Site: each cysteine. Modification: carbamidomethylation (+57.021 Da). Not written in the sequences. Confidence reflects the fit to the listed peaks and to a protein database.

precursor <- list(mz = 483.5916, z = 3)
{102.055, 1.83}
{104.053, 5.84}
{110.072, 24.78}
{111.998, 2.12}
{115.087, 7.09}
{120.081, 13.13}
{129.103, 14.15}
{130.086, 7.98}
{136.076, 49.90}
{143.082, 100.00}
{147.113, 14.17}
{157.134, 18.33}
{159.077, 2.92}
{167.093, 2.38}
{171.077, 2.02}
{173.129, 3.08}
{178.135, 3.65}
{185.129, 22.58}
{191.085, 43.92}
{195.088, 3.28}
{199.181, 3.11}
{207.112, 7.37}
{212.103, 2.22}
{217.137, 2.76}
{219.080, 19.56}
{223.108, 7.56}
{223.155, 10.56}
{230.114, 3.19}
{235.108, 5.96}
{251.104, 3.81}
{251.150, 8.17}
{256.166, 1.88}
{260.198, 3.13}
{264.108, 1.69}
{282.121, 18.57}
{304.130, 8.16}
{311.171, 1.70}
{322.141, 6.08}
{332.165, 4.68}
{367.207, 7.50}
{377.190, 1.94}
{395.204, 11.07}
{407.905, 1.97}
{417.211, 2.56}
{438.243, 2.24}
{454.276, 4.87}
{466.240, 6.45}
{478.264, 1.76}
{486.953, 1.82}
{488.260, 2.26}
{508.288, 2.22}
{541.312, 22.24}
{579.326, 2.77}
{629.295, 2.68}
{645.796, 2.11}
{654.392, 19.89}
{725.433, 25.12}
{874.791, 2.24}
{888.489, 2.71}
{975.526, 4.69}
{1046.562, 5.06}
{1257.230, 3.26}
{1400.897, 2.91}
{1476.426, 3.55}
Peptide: SMLAASYALSGHIK
Chance of being right: 99%
PTMs: none | Chemical formula: C64H105N17O19S | Precursor error: +2.5 ppm | Explained intensity: 87% | Bonds covered: 11 of 13 | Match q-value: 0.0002 | From protein: Alpha-2-macroglobulin domain-containing protein (TPE_2584, S6A540) | Location: 1553-1566
Assigned peaks:
104.053 → imm. M
110.072 → imm. H
115.087 → int. AA-CO
129.103 → y1-H2O
130.086 → y1-NH3
136.076 → imm. Y
143.082 → int. AA
147.113 → y1
157.134 → int. LA-CO
159.077 → int. AS
167.093 → int. GH-CO
185.129 → int. LA
191.085 → a2
195.088 → int. GH
207.112 → int. YA-CO
212.103 → int. AAS-H2O
219.080 → b2
223.108 → int. SY-CO
223.155 → int. HI-CO
230.114 → int. AAS
235.108 → int. YA
251.104 → int. SY
251.150 → int. HI
256.166 → int. LAA
260.198 → y2
264.108 → int. SGH-H2O
282.121 → int. SGH
304.130 → int. ASY-H2O
322.141 → int. ASY
332.165 → b3
395.204 → int. LSGH
454.276 → y4
488.260 → y9 2+
541.312 → y5
654.392 → y6
725.433 → y7
888.489 → y8
975.526 → y9
1046.562 → y10

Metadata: The sample: organism: Treponema pedis; material: cell pellet. Proteins were proteolysed with trypsin. The mass spectrometer was Q Exactive.